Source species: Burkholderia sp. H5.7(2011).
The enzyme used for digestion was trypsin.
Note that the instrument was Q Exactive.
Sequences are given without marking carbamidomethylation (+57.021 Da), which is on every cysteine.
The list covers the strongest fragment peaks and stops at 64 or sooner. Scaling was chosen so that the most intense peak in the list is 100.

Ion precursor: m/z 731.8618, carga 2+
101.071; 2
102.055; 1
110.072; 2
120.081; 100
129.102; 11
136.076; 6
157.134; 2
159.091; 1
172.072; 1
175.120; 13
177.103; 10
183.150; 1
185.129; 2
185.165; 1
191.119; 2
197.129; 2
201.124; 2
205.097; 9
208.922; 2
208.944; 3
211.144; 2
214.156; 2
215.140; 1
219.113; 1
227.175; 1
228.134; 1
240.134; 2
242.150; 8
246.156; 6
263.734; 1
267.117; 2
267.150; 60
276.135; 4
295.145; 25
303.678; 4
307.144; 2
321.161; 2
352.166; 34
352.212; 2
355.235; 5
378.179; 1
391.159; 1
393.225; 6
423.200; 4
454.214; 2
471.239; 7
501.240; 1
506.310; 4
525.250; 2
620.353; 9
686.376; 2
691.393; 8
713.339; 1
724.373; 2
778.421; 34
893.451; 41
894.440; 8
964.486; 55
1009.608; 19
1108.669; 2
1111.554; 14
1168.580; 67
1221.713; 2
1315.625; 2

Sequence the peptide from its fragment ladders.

A precursor at m/z 731.8618 with charge 2+ means a neutral mass of 1461.709 Da.

y ions, from the C-terminus, starting at water plus a proton (19.018):
y1 175.120: +156.102 = R
y2 246.156: +71.036 = A
y3 393.225: +147.069 = F
y4 506.310: +113.085 = L/I
y5 620.353: +114.043 = N
y6 691.393: +71.040 = A
y7 778.421: +87.028 = S
y8 893.451: +115.030 = D
y9 964.486: +71.035 = A
y10 1111.554: +147.068 = F
y11 1168.580: +57.026 = G
From the last y ion up to MH+: 294.14 = perhaps F + F

The b ladder begins at 1.007 (a proton) and is read from the N-terminus:
b2 295.145: +294.138 = perhaps F + F
b3 352.166: +57.021 = G

The steps fix [294.138 Da]GFADSANLFAR, where a mass stands for residues that they leave open. L stands for leucine or isoleucine, which have the same mass.

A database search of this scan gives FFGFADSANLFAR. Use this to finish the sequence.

- FF: calculated 294.137, observed 294.138
Calculated mass 1461.704 Da; observed 1461.709 Da.

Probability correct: 99%
Fragment matches:
- y1, 175.120
- y2, 246.156
- y3, 393.225
- y4, 506.310
- y5, 620.353
- y6, 691.393
- y7, 778.421
- y8, 893.451
- y9, 964.486
- y10, 1111.554
- y11, 1168.580
- b2, 295.145
- b3, 352.166
- a2, 267.150
- int. FG-CO, 177.103
- int. FA-CO, 191.119
- int. FG, 205.097
- int. FA, 219.113
- int. NL, 228.134
- int. GFA, 276.135
- int. GFAD, 391.159
- int. FGFA, 423.200
- imm(F), 120.081